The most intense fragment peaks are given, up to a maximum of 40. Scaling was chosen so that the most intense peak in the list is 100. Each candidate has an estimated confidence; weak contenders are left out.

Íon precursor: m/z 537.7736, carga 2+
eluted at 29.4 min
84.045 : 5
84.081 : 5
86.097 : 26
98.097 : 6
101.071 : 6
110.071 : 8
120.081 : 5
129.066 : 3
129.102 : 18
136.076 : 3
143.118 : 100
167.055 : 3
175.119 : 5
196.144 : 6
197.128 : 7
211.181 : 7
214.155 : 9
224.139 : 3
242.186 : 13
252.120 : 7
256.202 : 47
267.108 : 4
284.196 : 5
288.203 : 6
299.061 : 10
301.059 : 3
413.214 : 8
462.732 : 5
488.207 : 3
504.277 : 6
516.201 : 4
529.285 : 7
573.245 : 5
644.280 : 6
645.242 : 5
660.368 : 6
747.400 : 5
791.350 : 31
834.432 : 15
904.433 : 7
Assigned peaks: y3 413.214, y4 573.245, y5 644.280, y6 791.350, y7 904.433, b2 284.196, y1-H2O 129.102, a1 143.118, a2 256.202, internal-HE 267.108, internal-FAC[Carbamidomethyl]H 516.201, imm(E-H2O) 84.045, imm(K-NH3) 84.081, imm(L/I) 86.097, imm(H) 110.071, imm(F) 120.081
Proposed sequence: [Carbamidomethyl]-LIFAC[Carbamidomethyl]HEK (prob. 0.85)
Molecular formula: C48H75N13O13S

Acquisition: Conditions of this sample: material: lung. Enzyme: trypsin. Peptide fragmentation: HCD.